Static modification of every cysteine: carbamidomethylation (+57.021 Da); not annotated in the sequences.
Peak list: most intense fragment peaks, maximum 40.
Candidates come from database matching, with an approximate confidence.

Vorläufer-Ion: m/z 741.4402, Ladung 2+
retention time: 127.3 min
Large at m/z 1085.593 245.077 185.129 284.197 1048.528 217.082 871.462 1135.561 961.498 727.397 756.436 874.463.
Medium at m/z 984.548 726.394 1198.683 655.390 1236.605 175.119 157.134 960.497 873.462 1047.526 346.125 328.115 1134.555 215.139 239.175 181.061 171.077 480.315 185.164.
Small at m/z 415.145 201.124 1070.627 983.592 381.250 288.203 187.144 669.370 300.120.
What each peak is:
ion	m/z
y1 +R	175.119
y6	655.390
y7 +T	756.436
y8 +D	871.462
y9 +I	984.548
y10 +T	1085.593
y11 +I	1198.683
b2 +AL	185.129
b3 +V	284.197
b5-H2O	480.315
a2	157.134
Hits:
1. ALVITIDTPVLGNR | near certain, 99%
Modifications: none
Molecular formula: C66H116N18O20
Error: +3.0 ppm
Intensity explained: 40%
Cleavages seen: 8 of 13
Protein match: 2-Hydroxyacid oxidase 2 (Hao2, Q07523)
Position in protein: 152-165
Stretches of unproven order: A1-L2, P9-N13

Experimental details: The sample was sourced from Rattus norvegicus. Conditions of this sample: strain: Sprague-Dawley; material: liver; treatment: none (standard diet alone); dose: 0 mg/kg body weight; medium: standard diet; time: 12 weeks. The protease used was trypsin. Peptides were fragmented with HCD and the spectra were recorded on Q Exactive.